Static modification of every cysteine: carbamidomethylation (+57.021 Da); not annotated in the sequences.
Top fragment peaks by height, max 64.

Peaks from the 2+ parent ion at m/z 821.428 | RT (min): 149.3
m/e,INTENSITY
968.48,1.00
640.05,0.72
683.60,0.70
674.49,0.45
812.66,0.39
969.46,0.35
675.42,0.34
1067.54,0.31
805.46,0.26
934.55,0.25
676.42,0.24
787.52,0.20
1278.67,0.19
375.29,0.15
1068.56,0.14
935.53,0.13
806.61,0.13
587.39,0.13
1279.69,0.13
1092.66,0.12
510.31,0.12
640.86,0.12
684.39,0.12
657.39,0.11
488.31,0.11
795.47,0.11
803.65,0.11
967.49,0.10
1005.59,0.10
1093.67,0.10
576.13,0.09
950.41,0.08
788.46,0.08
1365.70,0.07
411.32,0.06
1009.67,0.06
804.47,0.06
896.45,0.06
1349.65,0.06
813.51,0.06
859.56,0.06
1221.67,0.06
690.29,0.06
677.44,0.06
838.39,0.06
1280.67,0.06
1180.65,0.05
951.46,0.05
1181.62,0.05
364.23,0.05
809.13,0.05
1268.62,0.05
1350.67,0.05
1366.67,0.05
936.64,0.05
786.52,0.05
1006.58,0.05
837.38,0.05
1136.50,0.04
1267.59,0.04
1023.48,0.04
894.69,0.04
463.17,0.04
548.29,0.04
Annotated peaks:
mz,ion
375.29,y3
488.31,y4
587.39,y5
674.49,y6
787.52,y7
934.55,y8
1005.59,y9
1092.66,y10
1221.67,y11
968.48,b9
1267.59,b12
657.39,y6-17
690.29,b7-18
837.38,b8-18
950.41,b9-18
1136.50,b11-18
812.66,p-18^2+
788.46,y7 isotope
935.53,y8 isotope
969.46,b9 isotope
1006.58,y9 isotope
1093.67,y10 isotope
Assignment: FGTDESAFLSVLSIR (99%)
Modifications: none; Theoretical neutral mass: 1640.8410 Da; Bond coverage: 9 of 14; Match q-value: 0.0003; Precursor neutral mass: 1640.841 Da

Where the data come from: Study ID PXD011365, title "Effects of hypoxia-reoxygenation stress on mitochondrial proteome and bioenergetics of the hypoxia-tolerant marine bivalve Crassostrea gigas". This one is from Magallana gigas. Proteolysis was carried out with trypsin. How were the ions fragmented? By CID. MS2 resolution: low (0.5 m/z tolerance).